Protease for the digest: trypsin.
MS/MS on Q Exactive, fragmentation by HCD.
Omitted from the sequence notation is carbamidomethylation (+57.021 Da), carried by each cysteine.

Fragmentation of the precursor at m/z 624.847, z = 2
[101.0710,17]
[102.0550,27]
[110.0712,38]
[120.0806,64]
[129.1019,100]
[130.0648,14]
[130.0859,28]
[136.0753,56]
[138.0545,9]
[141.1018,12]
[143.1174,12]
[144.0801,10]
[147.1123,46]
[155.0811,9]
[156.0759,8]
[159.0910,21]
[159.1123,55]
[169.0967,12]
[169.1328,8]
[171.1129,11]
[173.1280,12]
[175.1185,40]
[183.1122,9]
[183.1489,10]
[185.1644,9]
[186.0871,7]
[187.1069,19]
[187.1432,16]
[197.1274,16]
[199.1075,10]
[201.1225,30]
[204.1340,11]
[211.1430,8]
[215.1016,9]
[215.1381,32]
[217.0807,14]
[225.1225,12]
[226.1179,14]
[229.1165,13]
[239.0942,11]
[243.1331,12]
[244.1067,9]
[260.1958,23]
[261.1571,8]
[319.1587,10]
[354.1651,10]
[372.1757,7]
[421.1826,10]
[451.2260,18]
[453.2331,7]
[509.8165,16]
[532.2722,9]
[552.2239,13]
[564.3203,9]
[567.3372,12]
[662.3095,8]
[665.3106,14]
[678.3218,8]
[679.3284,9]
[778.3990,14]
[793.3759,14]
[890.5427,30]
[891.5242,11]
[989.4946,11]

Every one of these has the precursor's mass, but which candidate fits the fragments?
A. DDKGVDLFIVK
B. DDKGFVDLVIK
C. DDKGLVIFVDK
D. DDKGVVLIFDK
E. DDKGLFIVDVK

Best fit: B

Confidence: very strong, 99%
Matched peaks: y1 147.11; y2 260.20; y8 890.54; y9++ 509.82; y10++ 567.34; b6 662.31; b9 989.49; y1-H2O 129.10; y1-NH3 130.09; imm. F 120.08